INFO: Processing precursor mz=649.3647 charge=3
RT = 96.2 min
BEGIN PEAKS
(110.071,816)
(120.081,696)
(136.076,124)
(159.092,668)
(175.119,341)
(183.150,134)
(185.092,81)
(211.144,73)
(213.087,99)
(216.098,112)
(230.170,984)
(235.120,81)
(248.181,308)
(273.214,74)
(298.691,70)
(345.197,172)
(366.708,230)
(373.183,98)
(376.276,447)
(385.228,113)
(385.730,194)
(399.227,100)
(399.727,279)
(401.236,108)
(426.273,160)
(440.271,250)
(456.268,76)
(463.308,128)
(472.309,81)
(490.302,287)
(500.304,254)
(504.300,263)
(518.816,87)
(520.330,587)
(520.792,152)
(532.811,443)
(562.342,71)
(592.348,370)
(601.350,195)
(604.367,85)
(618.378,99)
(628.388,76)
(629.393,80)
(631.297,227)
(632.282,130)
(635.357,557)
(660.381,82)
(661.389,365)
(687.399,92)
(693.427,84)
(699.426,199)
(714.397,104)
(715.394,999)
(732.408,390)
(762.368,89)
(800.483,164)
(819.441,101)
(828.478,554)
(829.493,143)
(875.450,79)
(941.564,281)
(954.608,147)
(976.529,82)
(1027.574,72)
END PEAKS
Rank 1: [TMT6plex]-GGGVTNLLWSPDGSK[TMT6plex]
Conf.: 99%
Other candidates: none in contention
Formula: C81[13C]8H142N20[15N]2O26
Precursor error: +2.5 ppm
Source protein: Aladin (AAAS, Q9NRG9)
Organism: Homo sapiens
Observed mass: 1945.072 Da
Peak assignments:
BEGIN PEAKS
(110.071,816) <?>
(120.081,696) <?>
(136.076,124) <?>
(159.092,668) <W immonium>
(175.119,341) <?>
(183.150,134) <?>
(185.092,81) <?>
(211.144,73) <?>
(213.087,99) <?>
(216.098,112) <?>
(230.170,984) <intact tag>
(235.120,81) <?>
(248.181,308) <?>
(273.214,74) <?>
(298.691,70) <?>
(345.197,172) <?>
(366.708,230) <y5²⁺>
(373.183,98) <?>
(376.276,447) <y1>
(385.228,113) <?>
(385.730,194) <?>
(399.227,100) <?>
(399.727,279) <?>
(401.236,108) <b3>
(426.273,160) <?>
(440.271,250) <?>
(456.268,76) <?>
(463.308,128) <y2>
(472.309,81) <a4>
(490.302,287) <?>
(500.304,254) <b4>
(504.300,263) <?>
(518.816,87) <?>
(520.330,587) <y3>
(520.792,152) <?>
(532.811,443) <?>
(562.342,71) <?>
(592.348,370) <?>
(601.350,195) <b5>
(604.367,85) <?>
(618.378,99) <?>
(628.388,76) <?>
(629.393,80) <?>
(631.297,227) <?>
(632.282,130) <?>
(635.357,557) <y4>
(660.381,82) <?>
(661.389,365) <?>
(687.399,92) <a6>
(693.427,84) <?>
(699.426,199) <?>
(714.397,104) <y5-H2O>
(715.394,999) <b6>
(732.408,390) <y5>
(762.368,89) <?>
(800.483,164) <a7>
(819.441,101) <y6>
(828.478,554) <b7>
(829.493,143) <?>
(875.450,79) <?>
(941.564,281) <b8>
(954.608,147) <?>
(976.529,82) <?>
(1027.574,72) <?>
END PEAKS

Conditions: Organism(s): Homo sapiens. Experimental condition: strain: HUDEP2; material: cells; mixed conditions: wild type and HBB knockout. The digestion used trypsin. Recorded with HCD fragmentation (instrument: LTQ Orbitrap).